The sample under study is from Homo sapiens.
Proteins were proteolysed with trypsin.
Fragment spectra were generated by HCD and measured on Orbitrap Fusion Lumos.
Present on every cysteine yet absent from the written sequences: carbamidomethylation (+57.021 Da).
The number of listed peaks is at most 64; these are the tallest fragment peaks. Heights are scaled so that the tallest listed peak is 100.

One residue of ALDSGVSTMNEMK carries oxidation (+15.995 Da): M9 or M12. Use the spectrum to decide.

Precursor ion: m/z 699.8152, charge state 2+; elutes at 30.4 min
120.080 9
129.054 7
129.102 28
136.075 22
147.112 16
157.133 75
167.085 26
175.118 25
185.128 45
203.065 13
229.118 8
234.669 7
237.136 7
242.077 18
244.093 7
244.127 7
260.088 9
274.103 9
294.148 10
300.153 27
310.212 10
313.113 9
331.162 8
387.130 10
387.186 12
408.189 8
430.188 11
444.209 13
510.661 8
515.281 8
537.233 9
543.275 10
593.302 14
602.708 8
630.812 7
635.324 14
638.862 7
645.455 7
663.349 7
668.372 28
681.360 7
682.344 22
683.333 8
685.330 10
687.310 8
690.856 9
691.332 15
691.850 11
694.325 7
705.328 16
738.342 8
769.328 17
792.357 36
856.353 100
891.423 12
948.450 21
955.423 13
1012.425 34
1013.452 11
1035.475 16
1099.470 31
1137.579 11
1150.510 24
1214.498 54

y2 at 294.148 and y4 at 537.233 can be matched with the modification on M12, but not with it on M9. The modification is assigned to M12: ALDSGVSTMNEM(ox)K.

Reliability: 0.98
Assigned peaks:
147.112 y1
294.148 y2
537.233 y4
769.328 y6
856.353 y7
955.423 y8
1099.470 y10
1214.498 y11
185.128 b2
300.153 b3
387.186 b4
444.209 b5
543.275 b6
129.102 y1-H2O
792.357 y7-CH4SO
891.423 y8-CH4SO
1035.475 y10-CH4SO
157.133 a2
515.281 a6
203.065 int(DS)
229.118 int(LD)
242.077 int(DSG-H2O)
244.093 int(NE)
244.127 int(SGV)
260.088 int(DSG)
331.162 int(SGVS)